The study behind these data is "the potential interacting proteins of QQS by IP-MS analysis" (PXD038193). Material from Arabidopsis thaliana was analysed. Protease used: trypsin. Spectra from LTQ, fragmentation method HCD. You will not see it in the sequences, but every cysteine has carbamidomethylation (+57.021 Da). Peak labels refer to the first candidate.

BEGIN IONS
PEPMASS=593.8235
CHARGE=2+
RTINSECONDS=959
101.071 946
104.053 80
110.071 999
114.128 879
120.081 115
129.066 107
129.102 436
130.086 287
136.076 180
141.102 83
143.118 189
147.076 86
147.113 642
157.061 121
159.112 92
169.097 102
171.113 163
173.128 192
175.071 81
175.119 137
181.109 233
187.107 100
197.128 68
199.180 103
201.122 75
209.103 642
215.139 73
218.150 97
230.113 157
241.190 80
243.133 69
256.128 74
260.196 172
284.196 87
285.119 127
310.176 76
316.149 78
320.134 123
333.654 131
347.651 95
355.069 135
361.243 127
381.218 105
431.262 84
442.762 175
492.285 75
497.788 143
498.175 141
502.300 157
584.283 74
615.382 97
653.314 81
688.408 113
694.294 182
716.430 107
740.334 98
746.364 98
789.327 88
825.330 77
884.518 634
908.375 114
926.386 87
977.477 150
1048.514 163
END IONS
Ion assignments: 147.11 [y1], 431.26 [y4], 502.30 [y5], 615.38 [y6], 716.43 [y7], 884.52 [y9], 442.76 [y9^2], 175.07 [b2], 129.10 [y1-H2O], 130.09 [y1-NH3], 497.79 [y10-H2O^2], 157.06 [b2-H2O], 285.12 [b3-H2O], 147.08 [a2], 101.07 [imm Q]
Leading candidate: SSQPATLAANVK 0.99
Mods: none
Theoretical neutral mass: 1185.6354 Da
Precursor mass error: -2.4 ppm
Share of listed intensity explained: 35%
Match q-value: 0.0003
Observed mass: 1185.632 Da
Peptide ends: one end was not made by the enzyme
Order not fixed by the main ion series: P4-A5, A9-V11